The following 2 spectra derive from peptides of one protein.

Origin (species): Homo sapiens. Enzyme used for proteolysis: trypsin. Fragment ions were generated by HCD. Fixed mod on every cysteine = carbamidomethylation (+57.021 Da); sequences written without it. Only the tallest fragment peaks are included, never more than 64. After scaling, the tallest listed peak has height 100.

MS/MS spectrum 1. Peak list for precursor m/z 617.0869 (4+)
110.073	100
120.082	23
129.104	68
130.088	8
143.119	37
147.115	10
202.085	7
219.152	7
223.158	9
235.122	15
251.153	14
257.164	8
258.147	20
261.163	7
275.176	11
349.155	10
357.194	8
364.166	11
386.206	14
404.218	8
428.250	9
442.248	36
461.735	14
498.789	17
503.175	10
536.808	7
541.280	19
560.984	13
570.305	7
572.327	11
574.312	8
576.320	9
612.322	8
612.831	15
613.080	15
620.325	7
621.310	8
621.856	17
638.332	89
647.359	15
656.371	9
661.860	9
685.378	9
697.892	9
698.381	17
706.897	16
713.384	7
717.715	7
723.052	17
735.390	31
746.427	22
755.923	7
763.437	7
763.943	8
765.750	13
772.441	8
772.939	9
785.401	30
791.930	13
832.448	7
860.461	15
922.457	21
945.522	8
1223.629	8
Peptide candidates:
- GLKSNFVHLFVSTLHFPHEQK	very high
Assignments:
110.073	immonium H
120.082	immonium F
129.104	y1-H2O
130.088	y1-NH3
143.119	a2
147.115	y1
202.085	internal SN
223.158	internal HL-CO
235.122	internal PH
251.153	internal HL
257.164	y2-H2O
258.147	y2-NH3
261.163	internal LF
275.176	y2
349.155	internal SNF
364.166	internal PHE
386.206	y3-H2O
404.218	y3
442.248	b8^2+
461.735	y7^2+
498.789	b9^2+
541.280	y4
560.984	b15^3+
572.327	b10^2+
612.322	y10^2+
612.831	parent-NH3^4+
613.080	parent-NH3^4+ isotope
620.325	y5-H2O
621.310	y5-NH3
621.856	b11^2+
638.332	y5
647.359	b6
656.371	b12-H2O^2+
661.860	y11^2+
706.897	b13-H2O^2+
723.052	y18^3+
735.390	y12^2+
746.427	b7
763.437	b14-H2O^2+
763.943	b14-H2O^2+ isotope
765.750	y19^3+
772.441	b14^2+
772.939	b14^2+ isotope
785.401	y6
791.930	y13^2+
860.461	y14^2+
922.457	y7
1223.629	y10

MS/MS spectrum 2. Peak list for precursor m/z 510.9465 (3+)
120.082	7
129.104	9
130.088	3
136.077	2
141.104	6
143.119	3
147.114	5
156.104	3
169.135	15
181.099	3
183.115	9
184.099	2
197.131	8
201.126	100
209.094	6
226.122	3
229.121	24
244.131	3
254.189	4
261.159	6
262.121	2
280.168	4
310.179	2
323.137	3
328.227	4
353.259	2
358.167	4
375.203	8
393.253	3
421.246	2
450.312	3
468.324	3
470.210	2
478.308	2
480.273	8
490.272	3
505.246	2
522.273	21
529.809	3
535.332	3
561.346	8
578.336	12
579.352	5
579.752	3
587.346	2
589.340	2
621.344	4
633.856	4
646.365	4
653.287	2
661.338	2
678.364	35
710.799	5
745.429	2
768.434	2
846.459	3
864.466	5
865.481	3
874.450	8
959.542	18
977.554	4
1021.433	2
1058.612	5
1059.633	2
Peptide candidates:
- DLEPVLSVGVFNNK	very high
Assignments:
120.082	immonium F
129.104	y1-H2O
130.088	y1-NH3
147.114	y1
169.135	internal PV-CO
197.131	internal PV
201.126	a2
229.121	b2
244.131	y2-NH3
261.159	y2
262.121	internal FN
358.167	b3
375.203	y3
480.273	y9-H2O^2+
505.246	y4-NH3
522.273	y4
529.809	y10-H2O^2+
578.336	y11-H2O^2+
587.346	y11^2+
621.344	y5
661.338	y6-NH3
678.364	y6
846.459	y8-H2O
864.466	y8
959.542	y9-H2O
977.554	y9
1058.612	y10-H2O

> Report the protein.
Torsin-1B (TOR1B, O14657).

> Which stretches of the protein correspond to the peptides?
GLKSNFVHLFVSTLHFPHEQK (130-150), DLEPVLSVGVFNNK (242-255).

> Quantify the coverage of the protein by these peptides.
10% of the protein: 35 of 336 residues.